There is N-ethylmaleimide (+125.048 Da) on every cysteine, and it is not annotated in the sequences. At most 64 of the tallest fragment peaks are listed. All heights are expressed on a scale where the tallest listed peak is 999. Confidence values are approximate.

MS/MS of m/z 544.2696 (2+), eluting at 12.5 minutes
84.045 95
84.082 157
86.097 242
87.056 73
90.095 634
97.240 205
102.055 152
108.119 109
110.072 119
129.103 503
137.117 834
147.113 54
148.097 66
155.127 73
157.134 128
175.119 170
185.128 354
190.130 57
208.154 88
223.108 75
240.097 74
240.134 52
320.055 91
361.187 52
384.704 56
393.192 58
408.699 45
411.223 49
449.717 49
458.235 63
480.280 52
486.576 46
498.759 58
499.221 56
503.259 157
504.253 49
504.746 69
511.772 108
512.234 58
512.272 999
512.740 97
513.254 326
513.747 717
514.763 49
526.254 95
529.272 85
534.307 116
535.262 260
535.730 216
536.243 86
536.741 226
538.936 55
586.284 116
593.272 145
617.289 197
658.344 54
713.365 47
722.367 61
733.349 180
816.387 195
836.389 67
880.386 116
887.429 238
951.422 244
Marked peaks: 185.128: y1 +R(+10.01), 586.284: y5, 733.349: y6 +F, 880.386: y7 +M(+15.99), 951.422: y8 +A, 208.154: b2 +K(+8.01)A, 816.387: y7-CH4SO, 887.429: y8-CH4SO, 512.272: p-CH4SO++, 535.262: p-H2O++, 84.045: imm. E-H2O, 87.056: imm. N, 102.055: imm. E
Leading candidate: K(+8.01)AM(+15.99)FSNAER(+10.01), probability 0.80
Observed mass: 1086.525 Da

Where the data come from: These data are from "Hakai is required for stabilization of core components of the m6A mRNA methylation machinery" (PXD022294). Species: Drosophila melanogaster. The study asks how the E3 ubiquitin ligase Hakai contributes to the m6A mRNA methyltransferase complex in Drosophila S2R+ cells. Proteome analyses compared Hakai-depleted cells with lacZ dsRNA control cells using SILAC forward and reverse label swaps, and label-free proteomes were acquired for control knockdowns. Conditions of this sample: strain: S2R+; material: cells; silac mix: Hakai knockdown (heavy) vs lacZ control knockdown (light), forward. Protease for the digest: trypsin. Recorded with HCD fragmentation (instrument: Q Exactive Plus).